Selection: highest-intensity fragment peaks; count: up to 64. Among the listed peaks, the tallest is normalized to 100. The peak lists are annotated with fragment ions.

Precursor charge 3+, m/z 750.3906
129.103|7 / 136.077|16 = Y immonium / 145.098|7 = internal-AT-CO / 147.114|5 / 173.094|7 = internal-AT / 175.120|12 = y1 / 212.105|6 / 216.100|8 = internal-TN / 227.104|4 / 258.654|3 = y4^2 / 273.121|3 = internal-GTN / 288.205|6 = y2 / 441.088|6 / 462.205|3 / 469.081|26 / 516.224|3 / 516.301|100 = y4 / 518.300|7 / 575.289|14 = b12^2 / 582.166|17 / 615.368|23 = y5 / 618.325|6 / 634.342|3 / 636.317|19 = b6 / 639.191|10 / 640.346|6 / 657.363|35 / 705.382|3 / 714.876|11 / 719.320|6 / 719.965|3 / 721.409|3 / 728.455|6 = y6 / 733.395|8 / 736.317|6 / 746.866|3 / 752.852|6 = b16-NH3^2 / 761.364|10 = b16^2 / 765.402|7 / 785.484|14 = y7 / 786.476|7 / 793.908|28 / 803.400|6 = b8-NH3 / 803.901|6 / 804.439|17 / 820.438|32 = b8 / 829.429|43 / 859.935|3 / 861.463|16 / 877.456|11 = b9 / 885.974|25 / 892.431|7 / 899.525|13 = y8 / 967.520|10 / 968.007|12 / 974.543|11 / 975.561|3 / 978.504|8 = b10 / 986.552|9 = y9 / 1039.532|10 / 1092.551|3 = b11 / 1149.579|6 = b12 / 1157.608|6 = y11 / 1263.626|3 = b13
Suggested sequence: RATGSYIAGTNGNSNGLVPMLR [99%]
Calculated monoisotopic mass: 2248.1382 Da | Precursor error: +5.2 ppm | Share of listed intensity explained: 47% | Bonds covered: 14 of 21 | Source protein: Ribonucleoside-diphosphate reductase large subunit (RRM1, P23921) | Location: 256-277

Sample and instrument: Sample species: Homo sapiens. Ion dissociation was performed by HCD.